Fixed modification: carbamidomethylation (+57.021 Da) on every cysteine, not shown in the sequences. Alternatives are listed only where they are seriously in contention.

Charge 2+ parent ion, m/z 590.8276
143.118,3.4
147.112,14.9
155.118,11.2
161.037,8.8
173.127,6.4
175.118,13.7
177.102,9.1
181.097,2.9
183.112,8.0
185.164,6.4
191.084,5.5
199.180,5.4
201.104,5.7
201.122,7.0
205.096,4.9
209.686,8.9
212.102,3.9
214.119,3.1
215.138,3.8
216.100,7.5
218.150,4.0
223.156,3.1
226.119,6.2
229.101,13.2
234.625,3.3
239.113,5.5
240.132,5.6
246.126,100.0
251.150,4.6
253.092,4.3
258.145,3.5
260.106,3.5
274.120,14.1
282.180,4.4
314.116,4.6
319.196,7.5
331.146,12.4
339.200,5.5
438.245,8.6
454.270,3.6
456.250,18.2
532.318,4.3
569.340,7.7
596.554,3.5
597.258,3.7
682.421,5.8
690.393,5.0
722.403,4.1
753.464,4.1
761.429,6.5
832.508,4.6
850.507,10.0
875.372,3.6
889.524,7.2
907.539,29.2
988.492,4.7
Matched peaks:
y1 +K 147.112
y2 +A 218.150
y3 +T 319.196
y4 +H 456.250
y5 +I 569.340
y6 +L 682.421
y7 +A 753.464
y8 +P 850.507
y9 +G 907.539
y9++ 454.270
b2 +CL 274.120
b3 +G 331.146
y2-NH3 201.122
y4-H2O 438.245
y8-H2O 832.508
y9-H2O 889.524
a2 246.126
int. IH-CO 223.156
int. GPA 226.119
int. HT 239.113
int. IH 251.150
int. PAL 282.180
int. LGPA 339.200
Possible peptides: {"CLGPALIHTAK": "secure"}
Chemical formula: C52H89N15O14S; Theoretical neutral mass: 1179.6434 Da; Explained intensity: 60%; Bond coverage: 9 of 10; Protein: Succinate dehydrogenase cytochrome b560 subunit, mitochondrial (SDHC, Q99643); Location: 107-117; Taxon: Homo sapiens; Neutral mass: 1179.641 Da

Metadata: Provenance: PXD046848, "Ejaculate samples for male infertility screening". Material from Homo sapiens was analysed. Sample details: material: spermatozoa; clinical group: healthy normozoospermic fertile. Digestion protease: trypsin. Instrument used: Q Exactive HF.